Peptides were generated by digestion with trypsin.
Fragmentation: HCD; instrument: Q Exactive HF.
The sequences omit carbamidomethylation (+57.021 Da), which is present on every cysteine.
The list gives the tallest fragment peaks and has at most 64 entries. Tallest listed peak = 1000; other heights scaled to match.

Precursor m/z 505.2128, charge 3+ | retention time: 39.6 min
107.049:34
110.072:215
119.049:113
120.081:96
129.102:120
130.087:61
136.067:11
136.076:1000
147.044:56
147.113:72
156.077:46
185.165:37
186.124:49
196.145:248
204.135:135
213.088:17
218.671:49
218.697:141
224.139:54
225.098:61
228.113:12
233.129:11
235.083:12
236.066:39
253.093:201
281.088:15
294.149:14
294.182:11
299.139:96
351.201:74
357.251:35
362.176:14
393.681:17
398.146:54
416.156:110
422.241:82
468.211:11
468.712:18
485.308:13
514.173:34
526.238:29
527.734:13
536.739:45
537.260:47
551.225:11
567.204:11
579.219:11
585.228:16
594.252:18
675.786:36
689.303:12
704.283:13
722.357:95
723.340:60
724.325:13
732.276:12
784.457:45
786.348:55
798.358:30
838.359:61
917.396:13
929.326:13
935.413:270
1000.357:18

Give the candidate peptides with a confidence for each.
YYDHPDGEDAFGK, probability 99%

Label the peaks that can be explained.
y1 +K at 147.113, y2 +G at 204.135, y3 +F at 351.201, y4 +A at 422.241, y5 +D at 537.260, y7 +GE at 723.340, y7++ at 362.176, y8 +D at 838.359, y9 +P at 935.413, y9++ at 468.211, y10++ +H at 536.739, y11++ +D at 594.252, y12++ +Y at 675.786, b4 at 579.219, y1-H2O at 129.102, y1-NH3 at 130.087, y2-H2O at 186.124, y9-H2O at 917.396, y10-H2O++ at 527.734, a2 at 299.139, a4 at 551.225, internal PD at 213.088, internal DH-CO at 225.098, internal DH at 253.093, internal YDH at 416.156, immonium H at 110.072, immonium F at 120.081, immonium Y at 136.076